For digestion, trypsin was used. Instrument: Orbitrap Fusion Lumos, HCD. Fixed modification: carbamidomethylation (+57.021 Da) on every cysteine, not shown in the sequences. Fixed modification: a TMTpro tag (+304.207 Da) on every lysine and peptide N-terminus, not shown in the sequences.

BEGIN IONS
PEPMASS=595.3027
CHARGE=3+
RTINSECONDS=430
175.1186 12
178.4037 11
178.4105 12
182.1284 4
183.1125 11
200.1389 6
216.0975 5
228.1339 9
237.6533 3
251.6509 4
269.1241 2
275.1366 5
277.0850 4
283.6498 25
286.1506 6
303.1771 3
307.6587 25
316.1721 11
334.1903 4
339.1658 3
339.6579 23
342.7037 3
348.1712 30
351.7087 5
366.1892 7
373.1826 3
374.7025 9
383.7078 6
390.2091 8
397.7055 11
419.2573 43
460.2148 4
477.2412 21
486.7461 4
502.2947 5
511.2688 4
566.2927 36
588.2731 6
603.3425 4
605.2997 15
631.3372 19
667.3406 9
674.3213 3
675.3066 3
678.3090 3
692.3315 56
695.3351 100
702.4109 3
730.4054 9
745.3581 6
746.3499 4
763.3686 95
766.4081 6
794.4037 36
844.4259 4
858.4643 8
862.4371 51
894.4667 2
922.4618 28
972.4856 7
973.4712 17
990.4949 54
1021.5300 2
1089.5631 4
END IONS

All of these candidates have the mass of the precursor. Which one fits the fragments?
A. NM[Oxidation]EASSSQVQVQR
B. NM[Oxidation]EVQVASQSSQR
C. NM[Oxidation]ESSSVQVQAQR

Option: B; peptide: NM[Oxidation]EVQVASQSSQR. Matches among the b and y ions: 6 for A, 16 for B and 6 for C.

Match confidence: 99%
Fragment assignments: 175.12 y1, 303.18 y2, 390.21 y3, 477.24 y4, 605.30 y5, 692.33 y6, 763.37 y7, 862.44 y8, 990.49 y9, 1089.56 y10, 419.26 b1, 566.29 b2, 695.34 b3, 794.40 b4, 922.46 b5, 1021.53 b6, 286.15 y2-NH3, 373.18 y3-NH3, 460.21 y4-NH3, 588.27 y5-NH3, 674.32 y6-H2O, 675.31 y6-NH3, 745.36 y7-H2O, 844.43 y8-H2O, 972.49 y9-H2O, 973.47 y9-NH3, 486.75 y9-H2O^2, 502.29 b2-CH4SO, 631.34 b3-CH4SO, 678.31 b3-NH3, 730.41 b4-CH4SO, 858.46 b5-CH4SO, 667.34 a3, 766.41 a4, 894.47 a5, 200.14 int. VQ-CO, 216.10 int. SQ, 228.13 int. VQ, 277.09 int. M[Oxidation]E